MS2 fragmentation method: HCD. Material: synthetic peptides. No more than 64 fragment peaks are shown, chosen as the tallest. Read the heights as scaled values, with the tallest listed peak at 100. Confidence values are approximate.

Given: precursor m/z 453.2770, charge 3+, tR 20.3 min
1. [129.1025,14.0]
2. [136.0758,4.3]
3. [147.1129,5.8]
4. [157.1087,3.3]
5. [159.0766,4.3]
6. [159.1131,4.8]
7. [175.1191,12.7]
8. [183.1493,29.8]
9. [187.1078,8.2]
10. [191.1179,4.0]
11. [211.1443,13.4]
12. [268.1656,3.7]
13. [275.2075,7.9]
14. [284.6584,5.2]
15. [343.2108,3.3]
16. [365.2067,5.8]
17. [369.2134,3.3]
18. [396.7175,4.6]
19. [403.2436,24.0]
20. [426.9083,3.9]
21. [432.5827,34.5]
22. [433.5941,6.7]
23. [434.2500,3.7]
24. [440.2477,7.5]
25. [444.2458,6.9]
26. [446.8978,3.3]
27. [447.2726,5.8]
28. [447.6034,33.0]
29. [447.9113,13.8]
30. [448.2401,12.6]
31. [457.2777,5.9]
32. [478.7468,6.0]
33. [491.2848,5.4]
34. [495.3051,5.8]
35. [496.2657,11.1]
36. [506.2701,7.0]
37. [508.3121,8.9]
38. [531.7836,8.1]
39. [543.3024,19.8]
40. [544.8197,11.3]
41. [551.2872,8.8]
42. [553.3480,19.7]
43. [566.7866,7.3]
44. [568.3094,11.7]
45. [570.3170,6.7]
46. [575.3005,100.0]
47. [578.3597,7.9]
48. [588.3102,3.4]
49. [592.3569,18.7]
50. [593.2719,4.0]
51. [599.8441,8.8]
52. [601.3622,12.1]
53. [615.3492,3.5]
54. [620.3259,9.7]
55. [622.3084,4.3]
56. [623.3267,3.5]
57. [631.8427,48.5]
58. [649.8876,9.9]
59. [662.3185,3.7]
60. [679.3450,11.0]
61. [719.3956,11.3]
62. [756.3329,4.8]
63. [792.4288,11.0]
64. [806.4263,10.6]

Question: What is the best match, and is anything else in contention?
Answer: RLPAGPGRPLPAR [0.99]

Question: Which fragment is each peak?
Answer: y1-H2O 157.11, y1 175.12, y3 343.21, b8++ 403.24, precursor-H2O+++ 447.27, precursor-NH3+++ 447.60, b5 495.31, b10++ 508.31, y11++ 544.82, y5 553.35, b6 592.36, y12++ 601.36

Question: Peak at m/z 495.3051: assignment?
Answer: m/z 495.3051 represents b5, namely the first 5 residues (RLPAG), charge 1+.